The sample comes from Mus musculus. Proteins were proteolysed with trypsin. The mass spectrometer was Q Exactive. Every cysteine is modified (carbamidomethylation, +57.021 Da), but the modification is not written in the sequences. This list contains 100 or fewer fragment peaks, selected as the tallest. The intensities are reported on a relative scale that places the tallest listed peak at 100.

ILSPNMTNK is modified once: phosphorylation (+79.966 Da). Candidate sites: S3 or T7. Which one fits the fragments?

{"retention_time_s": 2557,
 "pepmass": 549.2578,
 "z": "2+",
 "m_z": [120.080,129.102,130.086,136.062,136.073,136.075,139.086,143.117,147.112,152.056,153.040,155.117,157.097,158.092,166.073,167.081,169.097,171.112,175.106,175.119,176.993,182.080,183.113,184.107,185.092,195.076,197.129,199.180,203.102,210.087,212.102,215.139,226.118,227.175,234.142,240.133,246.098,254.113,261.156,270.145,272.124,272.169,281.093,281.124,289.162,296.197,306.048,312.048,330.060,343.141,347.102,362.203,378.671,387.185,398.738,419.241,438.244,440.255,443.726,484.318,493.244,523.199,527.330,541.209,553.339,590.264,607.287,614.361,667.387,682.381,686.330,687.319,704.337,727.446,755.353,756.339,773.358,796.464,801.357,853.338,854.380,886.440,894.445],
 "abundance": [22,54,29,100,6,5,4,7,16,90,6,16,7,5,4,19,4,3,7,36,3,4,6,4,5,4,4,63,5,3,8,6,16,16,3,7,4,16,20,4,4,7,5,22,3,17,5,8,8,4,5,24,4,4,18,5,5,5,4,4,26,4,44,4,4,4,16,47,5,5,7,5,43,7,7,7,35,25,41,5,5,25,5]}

The modification is placed on S3, which gives ILS(+79.97)PNMTNK. The signal assigned to y(3) at 362.203, y(4) at 493.244 and y(6) at 704.337 is compatible with S3 and not with T7.

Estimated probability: 0.99
Assigned peaks:
mz,ion
129.102,y(1)-H2O
130.086,y(1)-NH3
147.112,y(1)
199.180,a(2)
227.175,b(2)
261.156,y(2)
296.197,b(3)-H3PO4
343.141,int. PNM
362.203,y(3)
387.185,y(7)-H3PO4²⁺
443.726,y(8)-H3PO4²⁺
493.244,y(4)
590.264,y(5)-NH3
607.287,y(5)
686.330,y(6)-H2O
687.319,y(6)-NH3
704.337,y(6)
773.358,y(7)-H3PO4
886.440,y(8)-H3PO4